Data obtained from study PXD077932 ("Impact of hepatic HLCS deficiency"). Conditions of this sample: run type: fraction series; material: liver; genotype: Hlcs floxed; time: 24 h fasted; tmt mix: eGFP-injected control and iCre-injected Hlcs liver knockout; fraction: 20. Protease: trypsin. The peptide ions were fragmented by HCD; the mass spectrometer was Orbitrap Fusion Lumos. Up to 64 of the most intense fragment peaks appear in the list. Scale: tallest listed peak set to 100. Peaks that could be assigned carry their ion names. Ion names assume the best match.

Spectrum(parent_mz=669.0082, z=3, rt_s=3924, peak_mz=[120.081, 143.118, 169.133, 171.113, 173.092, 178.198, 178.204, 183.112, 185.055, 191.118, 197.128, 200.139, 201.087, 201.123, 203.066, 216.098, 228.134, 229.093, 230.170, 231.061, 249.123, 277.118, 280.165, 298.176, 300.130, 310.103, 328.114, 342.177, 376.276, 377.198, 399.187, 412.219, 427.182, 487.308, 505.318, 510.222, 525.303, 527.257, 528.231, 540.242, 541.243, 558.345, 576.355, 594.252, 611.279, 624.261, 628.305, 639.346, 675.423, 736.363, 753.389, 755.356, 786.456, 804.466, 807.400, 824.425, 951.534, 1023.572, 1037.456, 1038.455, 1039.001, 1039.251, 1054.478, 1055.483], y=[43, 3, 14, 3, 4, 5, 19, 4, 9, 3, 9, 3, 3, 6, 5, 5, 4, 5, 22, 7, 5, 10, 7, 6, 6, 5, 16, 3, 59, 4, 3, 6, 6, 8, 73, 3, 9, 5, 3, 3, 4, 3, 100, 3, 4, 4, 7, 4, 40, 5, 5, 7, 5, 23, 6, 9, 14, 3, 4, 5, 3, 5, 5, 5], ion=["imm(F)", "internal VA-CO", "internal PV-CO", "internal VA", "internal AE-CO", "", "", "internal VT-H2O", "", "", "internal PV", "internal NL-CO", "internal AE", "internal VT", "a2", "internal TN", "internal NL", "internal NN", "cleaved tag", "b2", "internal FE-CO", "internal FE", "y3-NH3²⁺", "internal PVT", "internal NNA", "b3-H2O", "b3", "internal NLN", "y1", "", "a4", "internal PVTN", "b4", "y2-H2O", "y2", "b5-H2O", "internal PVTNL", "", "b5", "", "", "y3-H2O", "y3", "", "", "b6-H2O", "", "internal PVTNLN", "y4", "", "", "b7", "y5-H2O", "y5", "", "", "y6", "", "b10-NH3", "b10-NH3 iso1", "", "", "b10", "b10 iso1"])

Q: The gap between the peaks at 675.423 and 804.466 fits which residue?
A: Difference 129.043, in line with glutamate (E) (residue mass 129.043).

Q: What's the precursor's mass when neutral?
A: 2004.003 Da, the result of (m/z minus 1.00728) times 3.

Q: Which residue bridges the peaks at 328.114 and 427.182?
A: For a gap of 99.068, the match is valine (V), with residue mass 99.068.

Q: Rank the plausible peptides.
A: DDPVTNLNNAFEVAEK[TMT6plex]
Est. probability: 0.99
Lower-ranked matches: none found

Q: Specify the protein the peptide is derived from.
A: Alpha-actinin-4 (Actn4, P57780), residues 219 to 234.

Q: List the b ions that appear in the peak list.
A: b2, b3, b4, b5, b7 and b10.